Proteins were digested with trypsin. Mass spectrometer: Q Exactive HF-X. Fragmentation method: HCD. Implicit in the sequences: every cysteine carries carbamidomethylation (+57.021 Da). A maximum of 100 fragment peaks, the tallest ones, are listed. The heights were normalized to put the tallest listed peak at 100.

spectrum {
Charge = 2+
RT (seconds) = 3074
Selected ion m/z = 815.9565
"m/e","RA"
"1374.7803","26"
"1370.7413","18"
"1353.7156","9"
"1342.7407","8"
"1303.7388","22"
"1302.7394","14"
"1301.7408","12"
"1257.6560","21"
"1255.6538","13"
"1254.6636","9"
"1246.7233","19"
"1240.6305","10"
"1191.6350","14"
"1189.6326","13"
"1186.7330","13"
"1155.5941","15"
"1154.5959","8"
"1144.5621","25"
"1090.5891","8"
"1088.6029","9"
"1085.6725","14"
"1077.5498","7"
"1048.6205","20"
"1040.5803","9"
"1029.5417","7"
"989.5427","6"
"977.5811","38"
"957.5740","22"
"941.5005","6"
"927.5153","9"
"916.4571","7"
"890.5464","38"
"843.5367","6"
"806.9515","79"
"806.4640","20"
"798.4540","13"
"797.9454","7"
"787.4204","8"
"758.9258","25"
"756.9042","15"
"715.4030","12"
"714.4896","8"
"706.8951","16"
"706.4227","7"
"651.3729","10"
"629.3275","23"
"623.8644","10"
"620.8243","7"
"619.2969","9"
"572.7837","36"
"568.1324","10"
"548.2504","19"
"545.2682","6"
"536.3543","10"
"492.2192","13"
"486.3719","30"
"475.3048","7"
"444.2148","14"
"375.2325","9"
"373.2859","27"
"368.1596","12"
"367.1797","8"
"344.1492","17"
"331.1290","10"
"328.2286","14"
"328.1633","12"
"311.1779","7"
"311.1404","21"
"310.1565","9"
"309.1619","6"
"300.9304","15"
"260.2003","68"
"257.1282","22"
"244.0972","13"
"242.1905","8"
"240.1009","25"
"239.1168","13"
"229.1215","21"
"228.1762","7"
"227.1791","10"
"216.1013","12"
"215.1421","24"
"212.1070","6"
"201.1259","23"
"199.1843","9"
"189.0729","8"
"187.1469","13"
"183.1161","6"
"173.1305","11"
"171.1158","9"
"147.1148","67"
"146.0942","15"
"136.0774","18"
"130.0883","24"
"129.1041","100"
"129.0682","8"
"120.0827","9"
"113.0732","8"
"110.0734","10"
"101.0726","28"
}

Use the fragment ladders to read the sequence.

Since the precursor at m/z 815.9565 has charge 2+, its neutral mass is 1629.898 Da.

y fragments, read from the C-terminus, starting with one water and one proton (19.018):
y1 147.1148: +128.0970 = K
y2 260.2003: +113.0855 = L/I
y3 373.2859: +113.0856 = L/I
y4 536.3543: +163.0684 = Y
y? 890.5464: +354.1921 = a gap (residues unknown)
y? 977.5811: +87.0347 = S
y? 1048.6205: +71.0394 = A
y? 1246.7233: +198.1028 = a gap that could be P + T
y? 1303.7388: +57.0155 = G
y? 1374.7803: +71.0415 = A
MH+ minus the last y ion: 256.13 = a gap consistent with Q + Q

We read the b series from the N-terminus, starting from a proton (1.007):
b2 257.1282: +256.1209 = a gap consistent with Q + Q
b3 328.1633: +71.0351 = A

The steps fix [256.1209]AG[198.1028]AS[354.1921]YLLK, where a mass stands for residues that they leave open. L = Leu or Ile.

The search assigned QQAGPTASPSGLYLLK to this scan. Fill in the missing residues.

QQ accounts for the 256.1209 gap (calc. 256.117).
PT accounts for the 198.1028 gap (calc. 198.100).
PSGL accounts for the 354.1921 gap (calc. 354.190).
The whole peptide comes to 1629.873 Da, against 1629.898 measured.

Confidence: confident, 99%
Marked peaks:
101.0726  a1
129.1041  y1-18
130.0883  y1-17
136.0774  Imm-Y
147.1148  y1
239.1168  b2-18
240.1009  b2-17
242.1905  y2-18
257.1282  b2
260.2003  y2
310.1565  b3-18
311.1404  b3-17
328.1633  b3
367.1797  b4-18
368.1596  b4-17
373.2859  y3
536.3543  y4
623.8644  y12^2+
806.9515  p-18^2+
890.5464  y8
977.5811  y9
1048.6205  y10
1077.5498  b12-18
1246.7233  y12
1303.7388  y13
1374.7803  y14